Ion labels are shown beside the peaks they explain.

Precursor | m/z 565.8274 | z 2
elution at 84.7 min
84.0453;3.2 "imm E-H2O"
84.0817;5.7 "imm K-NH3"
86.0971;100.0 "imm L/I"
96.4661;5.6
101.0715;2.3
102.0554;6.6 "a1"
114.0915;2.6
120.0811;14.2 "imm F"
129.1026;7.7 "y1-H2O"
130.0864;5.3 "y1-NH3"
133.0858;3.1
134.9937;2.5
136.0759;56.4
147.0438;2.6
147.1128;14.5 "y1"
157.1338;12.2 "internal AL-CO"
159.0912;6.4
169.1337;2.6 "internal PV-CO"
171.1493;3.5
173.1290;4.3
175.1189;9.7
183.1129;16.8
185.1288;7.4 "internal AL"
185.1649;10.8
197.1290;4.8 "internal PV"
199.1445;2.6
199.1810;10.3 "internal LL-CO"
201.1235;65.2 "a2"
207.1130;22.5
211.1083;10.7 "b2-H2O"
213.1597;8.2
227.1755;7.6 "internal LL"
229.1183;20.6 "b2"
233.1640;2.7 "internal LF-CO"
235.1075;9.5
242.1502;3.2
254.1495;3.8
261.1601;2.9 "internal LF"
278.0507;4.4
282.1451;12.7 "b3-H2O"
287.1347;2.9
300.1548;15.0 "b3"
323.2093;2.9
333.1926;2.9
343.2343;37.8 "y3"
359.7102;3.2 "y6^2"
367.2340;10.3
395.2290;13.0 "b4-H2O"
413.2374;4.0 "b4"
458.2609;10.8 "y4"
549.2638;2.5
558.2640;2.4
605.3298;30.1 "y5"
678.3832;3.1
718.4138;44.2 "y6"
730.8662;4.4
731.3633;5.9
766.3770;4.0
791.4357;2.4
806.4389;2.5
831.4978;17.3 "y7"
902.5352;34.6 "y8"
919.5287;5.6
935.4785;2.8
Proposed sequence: EVALLFDPVK
Match confidence: near certain, 99%
Modified residues: none; Formula: C54H87N11O15; Calculated monoisotopic mass: 1129.6383 Da; Intensity explained: 69%; Bond coverage: 7 of 9; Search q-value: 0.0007; Species: Pristionchus pacificus; Precursor neutral mass: 1129.640 Da; Stretches of unproven order: E1-V2, P8-V9

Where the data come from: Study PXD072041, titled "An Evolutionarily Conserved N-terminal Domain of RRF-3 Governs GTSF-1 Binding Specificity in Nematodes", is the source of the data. Species listed for the study: Caenorhabditis briggsae and Pristionchus pacificus. Experimental condition: material: whole animals (gravid adults); genotype: wild type; treatment: IgG control (rabbit IgG); time: adult; extract: immunoprecipitation. Proteins were digested with trypsin. Instrument: Q Exactive Plus; fragmentation: HCD.